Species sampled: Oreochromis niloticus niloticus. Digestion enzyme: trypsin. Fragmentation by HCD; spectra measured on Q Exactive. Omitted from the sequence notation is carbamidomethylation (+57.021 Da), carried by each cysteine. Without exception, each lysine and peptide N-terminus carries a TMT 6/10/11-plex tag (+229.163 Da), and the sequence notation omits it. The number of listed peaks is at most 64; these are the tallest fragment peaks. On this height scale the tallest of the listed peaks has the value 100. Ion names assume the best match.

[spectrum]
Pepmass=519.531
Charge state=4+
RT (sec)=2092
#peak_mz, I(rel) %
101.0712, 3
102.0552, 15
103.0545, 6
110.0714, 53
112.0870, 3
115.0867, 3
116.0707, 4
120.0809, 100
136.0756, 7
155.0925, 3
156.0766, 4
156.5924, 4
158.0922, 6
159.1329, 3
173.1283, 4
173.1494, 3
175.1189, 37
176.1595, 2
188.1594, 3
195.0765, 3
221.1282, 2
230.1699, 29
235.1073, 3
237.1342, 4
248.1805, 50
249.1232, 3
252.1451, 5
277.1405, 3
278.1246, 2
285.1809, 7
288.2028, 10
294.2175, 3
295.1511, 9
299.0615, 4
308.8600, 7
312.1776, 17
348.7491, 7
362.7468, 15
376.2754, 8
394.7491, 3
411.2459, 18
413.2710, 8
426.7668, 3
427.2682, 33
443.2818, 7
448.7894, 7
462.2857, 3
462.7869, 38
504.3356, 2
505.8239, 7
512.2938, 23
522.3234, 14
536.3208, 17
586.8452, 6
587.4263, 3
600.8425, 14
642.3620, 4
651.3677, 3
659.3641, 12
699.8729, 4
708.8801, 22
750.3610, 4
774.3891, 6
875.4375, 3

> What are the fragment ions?
m/z 175.1189: y1
m/z 312.1776: y2
m/z 156.5924: y2^2
m/z 411.2459: y3
m/z 512.2938: y4
m/z 659.3641: y5
m/z 774.3891: y6
m/z 875.4375: y7
m/z 587.4263: b1
m/z 294.2175: b1^2
m/z 362.7468: b2^2
m/z 427.2682: b3^2
m/z 285.1809: b3^3
m/z 462.7869: b4^2
m/z 308.8600: b4^3
m/z 536.3208: b5^2
m/z 600.8425: b6^2
m/z 651.3677: b7^2
m/z 708.8801: b8^2
m/z 158.0922: y1-NH3
m/z 295.1511: y2-NH3
m/z 642.3620: b7-H2O^2
m/z 699.8729: b8-H2O^2
m/z 221.1282: internal-FT-CO
m/z 237.1342: internal-VH
m/z 249.1232: internal-FT
m/z 102.0552: imm(E)
m/z 110.0714: imm(H)
m/z 112.0870: imm(R-NH3)
m/z 120.0809: imm(F)
m/z 230.1699: cleaved tag

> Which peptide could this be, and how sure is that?
KHEAFETDFTVHR 0.99

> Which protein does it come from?
Spectrin alpha chain, non-erythrocytic 1 (SPTAN1, I3JZ89), residues 1910 to 1922.

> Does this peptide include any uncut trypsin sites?
1, located after K1.

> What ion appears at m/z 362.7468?
That's b2^2 at m/z 362.7468, in other words the first 2 residues (KH), charge 2+.